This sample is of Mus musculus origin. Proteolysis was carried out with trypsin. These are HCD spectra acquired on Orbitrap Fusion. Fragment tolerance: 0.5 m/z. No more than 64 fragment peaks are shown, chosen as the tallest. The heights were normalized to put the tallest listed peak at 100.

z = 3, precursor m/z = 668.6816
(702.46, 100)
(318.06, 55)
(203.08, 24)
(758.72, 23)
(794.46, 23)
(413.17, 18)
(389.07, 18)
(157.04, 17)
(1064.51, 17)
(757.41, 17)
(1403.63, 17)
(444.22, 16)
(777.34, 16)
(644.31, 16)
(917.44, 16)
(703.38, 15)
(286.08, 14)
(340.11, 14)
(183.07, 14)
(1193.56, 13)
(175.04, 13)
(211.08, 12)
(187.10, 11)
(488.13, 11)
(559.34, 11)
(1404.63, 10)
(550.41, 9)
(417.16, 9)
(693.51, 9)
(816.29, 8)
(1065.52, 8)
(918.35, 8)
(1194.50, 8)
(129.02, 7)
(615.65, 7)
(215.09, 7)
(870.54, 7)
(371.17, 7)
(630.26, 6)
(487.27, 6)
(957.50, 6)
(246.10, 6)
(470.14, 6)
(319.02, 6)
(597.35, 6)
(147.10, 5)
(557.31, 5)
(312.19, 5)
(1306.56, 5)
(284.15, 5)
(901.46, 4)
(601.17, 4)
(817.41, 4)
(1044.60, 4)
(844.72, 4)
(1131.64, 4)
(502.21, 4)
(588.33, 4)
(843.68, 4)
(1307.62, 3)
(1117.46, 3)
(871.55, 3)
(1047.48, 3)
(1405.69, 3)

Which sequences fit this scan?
{"NMKNIPLKFIWDINEE": 0.99}

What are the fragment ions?
y11++ = 702.46, y12++ = 758.72, b7-NH3 = 794.46, y11 = 1403.63, y9 = 1193.56, b4 = 488.13, y11 isotope = 1404.63, b11++ or y11-H2O++ = 693.51, y9 isotope = 1194.50, b2 = 246.10, y9++ = 597.35, y10 = 1306.56, y9-H2O++ = 588.33, y10 isotope = 1307.62, y8-H2O = 1047.48

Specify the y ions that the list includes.
y9, y10, y11 and y12.

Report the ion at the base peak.
m/z: 702.46 | Ion: y11++ | Description: the last 11 residues (PLKFIWDINEE), charge 2+